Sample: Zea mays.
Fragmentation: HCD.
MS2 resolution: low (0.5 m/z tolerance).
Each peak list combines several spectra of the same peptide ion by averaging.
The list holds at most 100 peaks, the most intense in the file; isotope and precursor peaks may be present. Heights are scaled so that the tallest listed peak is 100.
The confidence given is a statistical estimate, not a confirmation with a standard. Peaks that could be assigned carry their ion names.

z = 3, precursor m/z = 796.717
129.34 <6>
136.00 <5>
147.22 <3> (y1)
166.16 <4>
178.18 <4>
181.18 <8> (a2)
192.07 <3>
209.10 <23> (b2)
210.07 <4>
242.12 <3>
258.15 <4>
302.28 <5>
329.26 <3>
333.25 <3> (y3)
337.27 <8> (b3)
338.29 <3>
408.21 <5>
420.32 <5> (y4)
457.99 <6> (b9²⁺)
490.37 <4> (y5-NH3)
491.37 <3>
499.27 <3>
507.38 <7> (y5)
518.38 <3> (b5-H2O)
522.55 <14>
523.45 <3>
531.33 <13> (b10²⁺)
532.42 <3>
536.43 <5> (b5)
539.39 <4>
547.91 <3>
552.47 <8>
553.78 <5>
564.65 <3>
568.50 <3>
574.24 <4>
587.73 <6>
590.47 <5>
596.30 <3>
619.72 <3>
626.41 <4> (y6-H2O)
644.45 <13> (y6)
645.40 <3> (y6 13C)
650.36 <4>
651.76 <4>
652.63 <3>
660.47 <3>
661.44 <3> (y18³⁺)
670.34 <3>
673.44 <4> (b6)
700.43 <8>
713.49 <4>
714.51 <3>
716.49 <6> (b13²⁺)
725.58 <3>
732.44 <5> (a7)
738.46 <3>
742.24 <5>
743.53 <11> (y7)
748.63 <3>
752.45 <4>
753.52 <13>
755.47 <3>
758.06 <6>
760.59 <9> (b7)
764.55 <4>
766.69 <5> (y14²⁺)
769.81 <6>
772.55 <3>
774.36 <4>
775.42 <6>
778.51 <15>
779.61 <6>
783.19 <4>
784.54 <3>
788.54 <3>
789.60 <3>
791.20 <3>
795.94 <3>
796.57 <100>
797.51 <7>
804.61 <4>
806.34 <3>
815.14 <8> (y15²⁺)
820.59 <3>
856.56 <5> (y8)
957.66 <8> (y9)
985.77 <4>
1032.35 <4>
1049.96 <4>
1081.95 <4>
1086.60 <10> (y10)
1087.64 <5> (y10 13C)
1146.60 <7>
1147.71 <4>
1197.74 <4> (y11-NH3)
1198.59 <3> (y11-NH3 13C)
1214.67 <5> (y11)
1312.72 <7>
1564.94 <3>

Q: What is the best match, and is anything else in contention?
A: AHQAQHSPGM[Oxidation]IQETIVHSSGEK
Estimated confidence: firm

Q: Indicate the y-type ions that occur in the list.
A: y1, y3, y4, y5, y6, y7, y8, y9, y10, y11, y14, y15 and y18.

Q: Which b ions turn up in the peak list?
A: b2, b3, b5, b6, b7, b9, b10 and b13.

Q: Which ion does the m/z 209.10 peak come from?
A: Peak at m/z 209.10, assigned b2: the first 2 residues (AH), charge 1+.